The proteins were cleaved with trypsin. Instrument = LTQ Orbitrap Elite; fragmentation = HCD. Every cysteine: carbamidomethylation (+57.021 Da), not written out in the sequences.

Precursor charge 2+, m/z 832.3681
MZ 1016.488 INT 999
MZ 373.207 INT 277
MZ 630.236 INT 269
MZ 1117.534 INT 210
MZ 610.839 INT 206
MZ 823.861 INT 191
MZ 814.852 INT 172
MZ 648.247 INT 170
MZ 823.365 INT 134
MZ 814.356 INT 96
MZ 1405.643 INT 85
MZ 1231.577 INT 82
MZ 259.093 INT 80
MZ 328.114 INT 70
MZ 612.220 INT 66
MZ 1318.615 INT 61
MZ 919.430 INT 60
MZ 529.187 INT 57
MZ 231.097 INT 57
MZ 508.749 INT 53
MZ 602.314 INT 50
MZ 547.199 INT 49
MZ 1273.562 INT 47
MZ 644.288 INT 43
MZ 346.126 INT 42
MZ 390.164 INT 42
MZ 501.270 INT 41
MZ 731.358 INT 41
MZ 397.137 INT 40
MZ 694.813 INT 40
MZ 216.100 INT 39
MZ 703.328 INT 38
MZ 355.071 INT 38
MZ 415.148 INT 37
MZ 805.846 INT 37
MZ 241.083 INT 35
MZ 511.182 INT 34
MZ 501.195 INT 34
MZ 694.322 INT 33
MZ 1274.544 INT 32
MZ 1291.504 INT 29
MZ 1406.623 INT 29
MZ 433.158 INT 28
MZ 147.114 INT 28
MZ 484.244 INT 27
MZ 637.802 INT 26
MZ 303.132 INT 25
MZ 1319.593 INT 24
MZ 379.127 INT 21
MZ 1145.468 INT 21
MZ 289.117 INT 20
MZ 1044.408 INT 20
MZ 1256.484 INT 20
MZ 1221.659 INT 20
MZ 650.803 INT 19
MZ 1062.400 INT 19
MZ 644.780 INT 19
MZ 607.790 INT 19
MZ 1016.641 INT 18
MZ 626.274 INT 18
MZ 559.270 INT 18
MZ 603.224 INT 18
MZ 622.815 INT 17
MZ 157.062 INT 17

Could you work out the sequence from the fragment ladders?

The precursor is at m/z 832.3681, its charge is 2+, and its neutral mass is 1662.722 Da.

y series, read from the C-terminus, starting from water plus a proton (19.018):
y1 147.114: +128.096 = K
y3 373.207: +226.093 = a gap consistent with E + P
y4 501.270: +128.063 = Q
y5 602.314: +101.044 = T
y6 731.358: +129.044 = E
y8 919.430: +188.072 = a gap consistent with G + M, or S + T
y9 1016.488: +97.058 = P
y10 1117.534: +101.046 = T
y11 1231.577: +114.043 = N
y12 1318.615: +87.038 = S
y13 1405.643: +87.028 = S
End of the y ladder to MH+: 258.09 = perhaps E + E

In the b series, reading runs from the N-terminus and begins at a proton (1.007):
b2 259.093: +258.086 = perhaps E + E
b3 346.126: +87.033 = S
b4 433.158: +87.032 = S
b5 547.199: +114.041 = N
b6 648.247: +101.048 = T

Result: <gap 258.086>SSNTP<gap 188.072>ETQ<gap 226.093>K, incomplete where a mass is shown.

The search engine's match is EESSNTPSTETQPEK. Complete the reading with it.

258.086 = EE (calculated 258.085)
188.072 = ST (calculated 188.080)
226.093 = PE (calculated 226.095)
Calculated mass 1662.722 Da; observed 1662.722 Da.

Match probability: 0.99
Labelled peaks: [(147.114, "y1 +K"), (373.207, "y3 +PE"), (501.270, "y4 +Q"), (602.314, "y5 +T"), (731.358, "y6 +E"), (919.430, "y8 +ST"), (1016.488, "y9 +P"), (508.749, "y9++"), (1117.534, "y10 +T"), (559.270, "y10++"), (1231.577, "y11 +N"), (1318.615, "y12 +S"), (1405.643, "y13 +S"), (703.328, "y13++"), (259.093, "b2 +EE"), (346.126, "b3 +S"), (433.158, "b4 +S"), (547.199, "b5 +N"), (648.247, "b6 +T"), (484.244, "y4-NH3"), (607.790, "y11-NH3++"), (650.803, "y12-H2O++"), (694.322, "y13-H2O++"), (694.813, "y13-NH3++"), (241.083, "b2-H2O"), (328.114, "b3-H2O"), (415.148, "b4-H2O"), (529.187, "b5-H2O"), (630.236, "b6-H2O"), (1044.408, "b10-H2O"), (1145.468, "b11-H2O"), (231.097, "a2"), (823.365, "parent-H2O++"), (823.861, "parent-NH3++"), (216.100, "int NT"), (289.117, "int SSN"), (303.132, "int SNT"), (390.164, "int SSNT"), (644.288, "int PSTETQ")]